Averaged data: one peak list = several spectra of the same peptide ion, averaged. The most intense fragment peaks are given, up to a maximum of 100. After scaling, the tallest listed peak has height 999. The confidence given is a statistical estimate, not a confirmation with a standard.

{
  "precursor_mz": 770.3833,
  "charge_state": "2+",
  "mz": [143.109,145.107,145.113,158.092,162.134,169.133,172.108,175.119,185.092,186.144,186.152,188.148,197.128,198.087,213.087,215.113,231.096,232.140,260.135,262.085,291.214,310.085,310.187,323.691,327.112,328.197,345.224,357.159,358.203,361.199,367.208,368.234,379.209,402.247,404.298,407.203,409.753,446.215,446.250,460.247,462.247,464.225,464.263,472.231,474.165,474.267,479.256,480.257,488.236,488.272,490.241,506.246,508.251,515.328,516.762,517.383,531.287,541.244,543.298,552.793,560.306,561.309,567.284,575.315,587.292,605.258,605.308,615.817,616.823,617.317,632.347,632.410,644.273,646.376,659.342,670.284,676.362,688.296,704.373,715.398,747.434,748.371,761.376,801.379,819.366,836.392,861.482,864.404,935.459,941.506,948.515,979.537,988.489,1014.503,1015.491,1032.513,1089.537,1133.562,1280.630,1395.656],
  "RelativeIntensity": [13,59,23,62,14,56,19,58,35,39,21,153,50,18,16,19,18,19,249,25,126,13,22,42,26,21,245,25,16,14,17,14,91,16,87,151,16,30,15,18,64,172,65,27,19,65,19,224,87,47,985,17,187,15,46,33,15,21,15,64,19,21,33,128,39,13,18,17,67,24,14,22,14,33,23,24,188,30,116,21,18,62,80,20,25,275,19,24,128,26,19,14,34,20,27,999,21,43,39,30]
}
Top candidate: (itraq4)-DFTPVC(cam)TTELGR (99%)
Calculated monoisotopic mass: 1538.7521 Da | Backbone bonds with an ion: 11 of 11
Annotation: 145.107: whole tag; 158.092: y1-17; 169.133: int(PV-28); 175.119: y1; 197.128: int(PV); 213.087: int(TE-18); 215.113: y2-17; 231.096: int(TE); 232.140: y2; 260.135: b1; 262.085: int(C(cam)T); 328.197: y3-17; 345.224: y3; 357.159: int(PVC(cam)); 379.209: a2; 407.203: b2; 474.267: y4; 480.257: a3; 490.241: b3-18; 508.251: b3; 516.762: y9^2; 567.284: y10^2; 575.315: y5; 587.292: b4-18; 605.308: b4; 676.362: y6; 688.296: int(PVC(cam)TTE); 704.373: b5; 761.376: prec-18^2; 819.366: y7-17; 836.392: y7; 864.404: b6; 935.459: y8; 1014.503: y9-18; 1015.491: y9-17; 1032.513: y9; 1133.562: y10; 1280.630: y11

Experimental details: organism=Plasmodium falciparum. Spectra were acquired by HCD fragmentation.